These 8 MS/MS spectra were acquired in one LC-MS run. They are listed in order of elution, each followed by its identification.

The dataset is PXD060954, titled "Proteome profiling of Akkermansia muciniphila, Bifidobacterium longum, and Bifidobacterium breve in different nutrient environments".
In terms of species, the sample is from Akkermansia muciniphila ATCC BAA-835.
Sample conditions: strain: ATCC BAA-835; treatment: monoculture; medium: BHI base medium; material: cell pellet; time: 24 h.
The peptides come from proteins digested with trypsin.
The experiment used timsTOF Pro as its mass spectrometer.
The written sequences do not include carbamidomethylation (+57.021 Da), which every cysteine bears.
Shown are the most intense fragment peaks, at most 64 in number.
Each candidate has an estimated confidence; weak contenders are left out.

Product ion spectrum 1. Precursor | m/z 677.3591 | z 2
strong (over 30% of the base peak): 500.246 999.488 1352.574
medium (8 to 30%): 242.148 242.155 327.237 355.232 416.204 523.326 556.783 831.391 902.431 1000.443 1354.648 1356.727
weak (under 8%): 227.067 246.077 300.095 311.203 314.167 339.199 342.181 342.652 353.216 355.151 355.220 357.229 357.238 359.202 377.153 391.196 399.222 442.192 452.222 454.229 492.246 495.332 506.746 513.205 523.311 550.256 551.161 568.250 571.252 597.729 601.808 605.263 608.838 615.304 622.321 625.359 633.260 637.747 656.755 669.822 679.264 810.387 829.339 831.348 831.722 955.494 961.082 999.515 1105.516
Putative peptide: GIALPAPSNSSPSR - probable, 90%
Fragment ions: b3 242.15, a4 327.24, y3-17 342.18, internal ALPA 353.22, b4 355.23, y3 359.20, y8^2 416.20, y10^2 500.25, b6 523.33, y11^2 556.78, y8 831.39, y9 902.43, y10 999.49

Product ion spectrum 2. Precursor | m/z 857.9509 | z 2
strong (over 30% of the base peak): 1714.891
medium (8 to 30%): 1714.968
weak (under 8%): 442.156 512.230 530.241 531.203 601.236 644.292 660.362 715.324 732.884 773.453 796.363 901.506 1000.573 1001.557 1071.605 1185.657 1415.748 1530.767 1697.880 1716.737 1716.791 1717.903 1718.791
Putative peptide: AIDTENAVQLEDLKR - confident, 99%
Fragment ions: b5-18 512.23, b5 530.24, b6 644.29, y5 660.36, b7 715.32, y6 773.45, y7 901.51, y8 1000.57, y9 1071.61, y10 1185.66, y12 1415.75, y13 1530.77, precursor 1714.89

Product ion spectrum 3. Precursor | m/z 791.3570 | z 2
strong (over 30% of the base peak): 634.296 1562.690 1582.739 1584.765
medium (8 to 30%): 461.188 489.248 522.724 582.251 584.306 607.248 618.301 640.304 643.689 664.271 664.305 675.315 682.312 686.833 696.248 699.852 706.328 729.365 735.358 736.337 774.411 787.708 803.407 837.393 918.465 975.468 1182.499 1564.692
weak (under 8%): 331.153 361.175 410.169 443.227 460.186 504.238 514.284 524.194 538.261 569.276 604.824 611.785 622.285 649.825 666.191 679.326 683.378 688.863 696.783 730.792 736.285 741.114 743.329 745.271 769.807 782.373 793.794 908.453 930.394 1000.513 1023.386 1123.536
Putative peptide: AEQMFGNGLPM(+15.99)NTR - probable, 90%
Fragment ions: b4 460.19, b5 607.25, y5 634.30, b6 664.27, y12-18^2 682.31, y6-64 683.38, y6-18 729.37, y9 975.47

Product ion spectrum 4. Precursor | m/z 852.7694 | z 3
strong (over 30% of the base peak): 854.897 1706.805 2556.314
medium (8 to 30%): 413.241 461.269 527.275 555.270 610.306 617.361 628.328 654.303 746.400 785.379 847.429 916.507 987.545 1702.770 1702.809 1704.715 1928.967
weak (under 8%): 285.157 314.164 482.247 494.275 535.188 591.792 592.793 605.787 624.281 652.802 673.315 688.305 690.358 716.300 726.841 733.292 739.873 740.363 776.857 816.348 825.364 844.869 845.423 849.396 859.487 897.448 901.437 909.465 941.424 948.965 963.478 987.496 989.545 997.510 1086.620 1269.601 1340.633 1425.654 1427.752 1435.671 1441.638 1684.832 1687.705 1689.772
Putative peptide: EIAVNTPPSAMASSNVAGLEGVSVQK - probable, 85%
Fragment ions: internal AVN 285.16, b4 413.24, y4 461.27, y10^2 494.28, b5 527.28, y6 617.36, b6 628.33, y7 746.40, y8 859.49, b9 909.47, y9 916.51, b10-17 963.48, y10 987.55, y11 1086.62, b13 1269.60, y15-18 1427.75, y20 1928.97

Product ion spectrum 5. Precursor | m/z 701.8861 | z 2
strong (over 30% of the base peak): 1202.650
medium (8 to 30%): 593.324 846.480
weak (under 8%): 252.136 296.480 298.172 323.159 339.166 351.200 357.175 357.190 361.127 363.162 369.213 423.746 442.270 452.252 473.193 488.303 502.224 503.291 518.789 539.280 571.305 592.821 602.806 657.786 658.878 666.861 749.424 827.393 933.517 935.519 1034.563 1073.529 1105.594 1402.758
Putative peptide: SLPATSPFVSQLR - confident, 99%
Fragment ions: b3 298.17, b4-18 351.20, internal PATS 357.18, b4 369.21, y7^2 423.75, b5-18 452.25, y4 503.29, b6-18 539.28, y11-18^2 592.82, y11-17^2 593.32, y6 749.42, y7 846.48, y8 933.52, y9 1034.56, y10 1105.59, y11 1202.65, precursor 1402.76

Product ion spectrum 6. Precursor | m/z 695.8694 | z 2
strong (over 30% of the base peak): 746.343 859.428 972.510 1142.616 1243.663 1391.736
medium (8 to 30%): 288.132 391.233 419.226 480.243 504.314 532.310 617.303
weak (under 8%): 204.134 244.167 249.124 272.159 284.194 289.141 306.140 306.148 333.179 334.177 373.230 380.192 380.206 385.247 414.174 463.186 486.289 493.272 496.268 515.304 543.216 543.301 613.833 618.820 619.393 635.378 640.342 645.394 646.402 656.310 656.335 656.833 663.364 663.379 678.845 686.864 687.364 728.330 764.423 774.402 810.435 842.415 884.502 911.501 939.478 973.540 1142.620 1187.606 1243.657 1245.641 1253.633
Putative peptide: FTGLLIEHFEGK - confident, 99%
Fragment ions: y2 204.13, b2 249.12, internal TGL 272.16, internal GLL 284.19, b3-18 288.13, b3 306.15, y3 333.18, internal IEH 380.19, a4 391.23, internal EHF 414.17, b4 419.23, y4 480.24, internal LIEH 493.27, a5 504.31, b5 532.31, internal EHFE 543.22, y9^2 543.30, y5 617.30, b6 645.39, precursor-18^2 686.86, precursor-17^2 687.36, y6-18 728.33, y6 746.34, y7 859.43, b8 911.50, y8 972.51, y10 1142.62, b10 1187.61, y11 1243.66

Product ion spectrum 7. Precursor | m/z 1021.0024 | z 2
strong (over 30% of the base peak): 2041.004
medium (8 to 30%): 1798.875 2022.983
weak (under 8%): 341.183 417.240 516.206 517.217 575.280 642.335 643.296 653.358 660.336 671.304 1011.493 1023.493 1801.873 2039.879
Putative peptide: EIPAEMSPYLHIGADEIR - probable, 90%
Fragment ions: y3 417.24, y11^2 642.34, y6-17 643.30, y6 660.34, b6 671.30, y16 1798.88, precursor 2041.00

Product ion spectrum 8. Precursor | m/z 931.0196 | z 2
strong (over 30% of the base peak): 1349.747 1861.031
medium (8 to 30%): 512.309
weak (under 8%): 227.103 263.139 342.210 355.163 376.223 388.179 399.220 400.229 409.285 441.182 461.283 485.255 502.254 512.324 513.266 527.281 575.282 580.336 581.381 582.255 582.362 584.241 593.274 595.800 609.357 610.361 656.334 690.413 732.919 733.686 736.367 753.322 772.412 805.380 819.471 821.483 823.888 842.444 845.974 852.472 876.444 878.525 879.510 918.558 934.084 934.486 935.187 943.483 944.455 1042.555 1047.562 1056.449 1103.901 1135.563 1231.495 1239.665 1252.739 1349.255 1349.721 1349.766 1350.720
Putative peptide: LGIDLPPLVTPDVPGTTR - probable, 90%
Fragment ions: b4 399.22, b5 512.31, y10-17^2 513.27, b6 609.36, y8 842.44, y16^2 845.97, b9 918.56, y9 943.48, y10 1042.56, y13 1349.75